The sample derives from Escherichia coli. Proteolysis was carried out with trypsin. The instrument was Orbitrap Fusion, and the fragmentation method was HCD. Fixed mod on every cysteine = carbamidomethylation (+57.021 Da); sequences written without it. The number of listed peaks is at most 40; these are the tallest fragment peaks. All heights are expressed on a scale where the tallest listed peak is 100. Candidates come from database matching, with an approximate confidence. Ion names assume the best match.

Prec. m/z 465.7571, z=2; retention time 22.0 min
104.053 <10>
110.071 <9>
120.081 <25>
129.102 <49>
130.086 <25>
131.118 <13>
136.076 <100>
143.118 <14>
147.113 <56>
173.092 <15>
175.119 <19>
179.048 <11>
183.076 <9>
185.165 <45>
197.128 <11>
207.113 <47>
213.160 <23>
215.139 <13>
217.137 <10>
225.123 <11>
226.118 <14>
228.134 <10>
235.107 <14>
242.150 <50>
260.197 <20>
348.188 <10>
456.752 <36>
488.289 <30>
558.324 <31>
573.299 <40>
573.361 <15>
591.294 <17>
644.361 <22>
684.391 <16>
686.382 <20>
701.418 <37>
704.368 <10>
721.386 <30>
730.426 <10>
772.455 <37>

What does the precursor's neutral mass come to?
That works out to 929.500 Da: (m/z − 1.00728) × 2.

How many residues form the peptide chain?
Number of residues: 8.

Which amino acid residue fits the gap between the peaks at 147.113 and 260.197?
The interval measures 113.084 and matches leucine or isoleucine (L/I), residue mass 113.084.

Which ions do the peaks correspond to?
ion	m/z
y1	147.113
y2	260.197
y4	488.289
y6	730.426
y1-H2O	129.102
y1-NH3	130.086
b2-H2O	183.076
a2	173.092
precursor-H2O(2+)	456.752
M immonium	104.053

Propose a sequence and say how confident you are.
EANKPMLK
P(correct): 0.98

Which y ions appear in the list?
y1, y2, y4 and y6.

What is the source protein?
Potassium binding protein Kbp (kbp, P0ADE6), residues 126 to 133.

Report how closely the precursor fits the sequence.
Against the calculated m/z of 465.7575, the error is -0.8 ppm.

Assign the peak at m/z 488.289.
Identity of m/z 488.289: y4 - the last 4 residues (PMLK), charge 1+.